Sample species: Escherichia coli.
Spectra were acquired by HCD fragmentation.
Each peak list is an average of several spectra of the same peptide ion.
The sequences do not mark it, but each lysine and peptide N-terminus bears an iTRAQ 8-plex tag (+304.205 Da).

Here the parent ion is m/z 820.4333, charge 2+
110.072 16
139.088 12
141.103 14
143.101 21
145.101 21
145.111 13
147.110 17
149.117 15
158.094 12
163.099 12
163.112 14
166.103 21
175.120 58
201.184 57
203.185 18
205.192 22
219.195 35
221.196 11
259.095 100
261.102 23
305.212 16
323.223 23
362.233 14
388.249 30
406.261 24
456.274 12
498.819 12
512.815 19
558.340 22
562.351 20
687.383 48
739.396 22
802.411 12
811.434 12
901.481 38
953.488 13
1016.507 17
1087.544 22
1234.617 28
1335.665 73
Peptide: TFADVDEAQALR
Confidence: near certain, 99%
Formula: C64[13C]7H114N19[15N]O24 | Theoretical neutral mass: 1638.8520 Da | Share of listed intensity explained: 35% | Bonds covered: 8 of 11 | Species: Escherichia coli | Stretches of unproven order: A8-L11
Matched peaks:
ion	m/z
y1-NH3	158.094
y1	175.120
whole tag	305.212
b1	406.261
y5	558.340
y6	687.383
b4	739.396
y7	802.411
parent-H2O++	811.434
y8	901.481
b6	953.488
y9	1016.507
y10	1087.544
y11	1234.617